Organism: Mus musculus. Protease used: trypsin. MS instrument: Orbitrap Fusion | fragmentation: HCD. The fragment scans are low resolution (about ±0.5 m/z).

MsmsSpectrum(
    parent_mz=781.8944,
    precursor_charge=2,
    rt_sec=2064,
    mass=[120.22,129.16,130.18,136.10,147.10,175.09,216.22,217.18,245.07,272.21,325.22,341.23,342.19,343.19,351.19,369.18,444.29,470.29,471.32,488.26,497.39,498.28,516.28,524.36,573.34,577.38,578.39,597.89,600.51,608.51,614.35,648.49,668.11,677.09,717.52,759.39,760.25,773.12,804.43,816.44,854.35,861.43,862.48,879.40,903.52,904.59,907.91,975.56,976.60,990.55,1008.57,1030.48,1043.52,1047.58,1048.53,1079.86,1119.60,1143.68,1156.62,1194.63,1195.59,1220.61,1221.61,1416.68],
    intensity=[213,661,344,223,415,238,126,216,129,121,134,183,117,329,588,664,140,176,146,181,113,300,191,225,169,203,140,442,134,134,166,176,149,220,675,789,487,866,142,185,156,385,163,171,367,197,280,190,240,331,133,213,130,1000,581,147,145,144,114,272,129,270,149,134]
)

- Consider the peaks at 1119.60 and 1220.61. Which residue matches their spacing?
  The spacing of 101.01 matches threonine (T), whose residue mass is 101.05.

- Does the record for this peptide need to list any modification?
  Yes, the peptide carries cyclisation to pyroglutamate on the N-terminus.

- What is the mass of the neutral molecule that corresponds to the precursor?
  Taking the proton mass 1.00728 off the m/z and then multiplying by 2 gives 1561.774 Da.

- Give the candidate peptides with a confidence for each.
  1. [Gln->pyro-Glu]-QVGTFGSSDTRTPVK | firm, 99%

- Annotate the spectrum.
  y10 1047.58; p-H2O 2+ 773.12; b4 369.18; y1-H2O 129.16; b4-H2O 351.19; y10 iso1 1048.53; y11 2+ 597.89; y1 147.10; y8 903.52; y9 990.55; y3 343.19; b5-H2O 498.28; y11 1194.63; b12 1220.61; y10 2+ 524.36; y13 2+ 677.09; imm F 120.22; y8 iso1 904.59; b5 516.28; y7 816.44; a4 341.23; a5 488.26; y12 2+ 648.49; b6 573.34; b12 iso1 1221.61; b11 1119.60; y4 444.29; y3-H2O 325.22; y5 600.51; b14 1416.68; y11 iso1 1195.59

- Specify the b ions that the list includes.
  b4, b5, b6, b11, b12 and b14.

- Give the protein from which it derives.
  Kinesin-like protein KIF14 (Kif14, L0N7N1), residues 251 to 265.

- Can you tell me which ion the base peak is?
  The ion at m/z 1047.58 is y10, corresponding to the last 10 residues (GSSDTRTPVK), charge 1+.